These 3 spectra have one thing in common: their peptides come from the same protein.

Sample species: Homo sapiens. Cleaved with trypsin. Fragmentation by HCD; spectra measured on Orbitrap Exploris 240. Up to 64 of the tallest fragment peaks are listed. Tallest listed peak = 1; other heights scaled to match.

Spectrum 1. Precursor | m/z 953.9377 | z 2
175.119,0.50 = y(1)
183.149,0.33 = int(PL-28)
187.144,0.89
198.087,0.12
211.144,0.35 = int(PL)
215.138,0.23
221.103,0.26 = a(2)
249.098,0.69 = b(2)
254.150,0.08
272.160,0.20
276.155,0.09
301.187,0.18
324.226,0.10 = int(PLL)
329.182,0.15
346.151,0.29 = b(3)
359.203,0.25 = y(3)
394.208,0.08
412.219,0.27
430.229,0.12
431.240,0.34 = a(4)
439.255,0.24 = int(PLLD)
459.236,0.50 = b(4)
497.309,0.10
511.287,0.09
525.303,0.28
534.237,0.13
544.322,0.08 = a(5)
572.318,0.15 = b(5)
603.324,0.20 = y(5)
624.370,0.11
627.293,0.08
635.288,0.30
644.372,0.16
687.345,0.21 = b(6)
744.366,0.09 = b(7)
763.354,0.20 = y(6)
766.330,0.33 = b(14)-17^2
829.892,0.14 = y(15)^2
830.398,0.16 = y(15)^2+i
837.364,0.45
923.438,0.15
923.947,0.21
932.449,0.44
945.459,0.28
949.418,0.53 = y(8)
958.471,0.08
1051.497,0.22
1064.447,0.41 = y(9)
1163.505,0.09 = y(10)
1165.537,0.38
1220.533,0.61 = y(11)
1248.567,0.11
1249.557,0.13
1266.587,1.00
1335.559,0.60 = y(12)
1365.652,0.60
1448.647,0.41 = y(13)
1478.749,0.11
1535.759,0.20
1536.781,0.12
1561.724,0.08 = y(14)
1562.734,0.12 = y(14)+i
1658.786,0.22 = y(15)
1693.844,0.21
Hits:
#1 (-17.03)-QHPLLDGVDGEC(+57.02)PFPSR, almost certain

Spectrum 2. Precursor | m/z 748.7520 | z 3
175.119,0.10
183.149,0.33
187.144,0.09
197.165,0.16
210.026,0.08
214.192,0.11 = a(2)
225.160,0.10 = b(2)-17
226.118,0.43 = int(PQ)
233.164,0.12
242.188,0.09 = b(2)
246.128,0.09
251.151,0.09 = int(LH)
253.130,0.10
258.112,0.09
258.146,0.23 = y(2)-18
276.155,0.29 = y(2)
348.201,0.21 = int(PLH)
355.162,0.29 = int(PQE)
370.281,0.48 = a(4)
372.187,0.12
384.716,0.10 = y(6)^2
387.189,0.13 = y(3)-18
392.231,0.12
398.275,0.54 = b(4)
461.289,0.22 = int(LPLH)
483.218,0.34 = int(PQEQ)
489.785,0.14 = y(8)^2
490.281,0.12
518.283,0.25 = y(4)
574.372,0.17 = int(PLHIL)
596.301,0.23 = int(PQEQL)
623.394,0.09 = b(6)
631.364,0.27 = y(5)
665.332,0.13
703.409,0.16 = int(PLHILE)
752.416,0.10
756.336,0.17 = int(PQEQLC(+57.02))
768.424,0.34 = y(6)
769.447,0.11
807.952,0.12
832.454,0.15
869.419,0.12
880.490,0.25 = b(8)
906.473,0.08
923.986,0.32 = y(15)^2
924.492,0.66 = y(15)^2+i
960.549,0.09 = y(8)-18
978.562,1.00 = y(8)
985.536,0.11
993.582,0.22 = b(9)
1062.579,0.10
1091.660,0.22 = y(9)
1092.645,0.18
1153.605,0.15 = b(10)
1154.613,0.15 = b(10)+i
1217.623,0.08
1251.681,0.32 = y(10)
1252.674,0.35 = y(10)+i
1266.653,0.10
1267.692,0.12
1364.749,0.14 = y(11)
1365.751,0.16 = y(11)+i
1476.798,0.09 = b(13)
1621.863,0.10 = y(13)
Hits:
#1 KIGVPQEQLC(+57.02)LPLHILEEK, almost certain

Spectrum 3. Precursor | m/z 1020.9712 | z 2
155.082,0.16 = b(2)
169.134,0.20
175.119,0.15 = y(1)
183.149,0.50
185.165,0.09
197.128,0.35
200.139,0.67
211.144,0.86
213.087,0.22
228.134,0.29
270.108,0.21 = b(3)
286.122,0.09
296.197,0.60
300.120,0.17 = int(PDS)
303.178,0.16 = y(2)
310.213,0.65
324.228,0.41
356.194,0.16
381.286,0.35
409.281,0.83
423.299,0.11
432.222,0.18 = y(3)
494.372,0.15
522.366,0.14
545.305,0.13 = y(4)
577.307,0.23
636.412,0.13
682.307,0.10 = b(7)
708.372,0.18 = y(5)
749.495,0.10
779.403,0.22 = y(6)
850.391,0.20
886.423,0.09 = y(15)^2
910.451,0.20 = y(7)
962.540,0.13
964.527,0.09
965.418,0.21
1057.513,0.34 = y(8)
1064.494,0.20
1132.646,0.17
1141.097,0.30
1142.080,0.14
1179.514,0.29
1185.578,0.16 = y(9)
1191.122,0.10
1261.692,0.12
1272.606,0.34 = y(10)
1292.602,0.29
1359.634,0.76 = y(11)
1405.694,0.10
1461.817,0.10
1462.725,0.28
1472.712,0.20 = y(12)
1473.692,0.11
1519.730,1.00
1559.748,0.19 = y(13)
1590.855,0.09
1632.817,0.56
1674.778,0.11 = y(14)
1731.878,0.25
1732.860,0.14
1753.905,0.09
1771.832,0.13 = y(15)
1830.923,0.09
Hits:
#1 GPDPDSLSSQFMAYIEQR, almost certain

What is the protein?
DISP complex protein LRCH3 (LRCH3, Q96II8).

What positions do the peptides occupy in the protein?
GPDPDSLSSQFMAYIEQR (395-412), QHPLLDGVDGECPFPSR (520-536), KIGVPQEQLCLPLHILEEK (731-749).

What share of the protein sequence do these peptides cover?
Of the 777 residues in the protein, the peptides cover 54, or 7%.